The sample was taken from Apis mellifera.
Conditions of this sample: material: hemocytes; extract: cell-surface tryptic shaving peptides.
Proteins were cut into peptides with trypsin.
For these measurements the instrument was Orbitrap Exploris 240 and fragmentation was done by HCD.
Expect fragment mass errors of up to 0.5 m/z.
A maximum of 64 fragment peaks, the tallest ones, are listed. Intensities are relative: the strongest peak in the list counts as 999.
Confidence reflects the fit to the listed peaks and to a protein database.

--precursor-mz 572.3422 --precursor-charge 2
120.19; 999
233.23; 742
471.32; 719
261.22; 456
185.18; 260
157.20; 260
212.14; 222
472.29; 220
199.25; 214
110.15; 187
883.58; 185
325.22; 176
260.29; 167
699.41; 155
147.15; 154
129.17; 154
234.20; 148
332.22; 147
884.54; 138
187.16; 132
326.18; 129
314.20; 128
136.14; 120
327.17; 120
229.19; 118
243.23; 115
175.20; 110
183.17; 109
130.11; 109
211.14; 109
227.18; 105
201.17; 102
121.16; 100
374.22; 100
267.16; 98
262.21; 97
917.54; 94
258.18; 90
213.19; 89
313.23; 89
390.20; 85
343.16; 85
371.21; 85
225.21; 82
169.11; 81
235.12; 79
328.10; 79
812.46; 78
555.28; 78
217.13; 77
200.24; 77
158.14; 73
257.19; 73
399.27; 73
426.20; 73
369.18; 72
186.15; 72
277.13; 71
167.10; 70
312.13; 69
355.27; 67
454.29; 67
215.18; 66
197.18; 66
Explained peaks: 129.17 = y1-18; 147.15 = y1; 233.23 = a2; 243.23 = b2-18 or y2-17; 260.29 = y2; 261.22 = b2; 314.20 = b3-18; 332.22 = b3; 374.22 = y3; 454.29 = y4-17; 471.32 = y4; 472.29 = y4 isotope; 699.41 = y6; 812.46 = y7; 883.58 = y8
Leading candidate: FLALEVPNLK (confidence 0.99)
Explained intensity: 37%
Source protein: Oligosaccharyltransferase complex subunit (LOC725266, A0A7M7L1H4)
Organism: Apis mellifera
Order taken from the database: F1-L2, E5-V6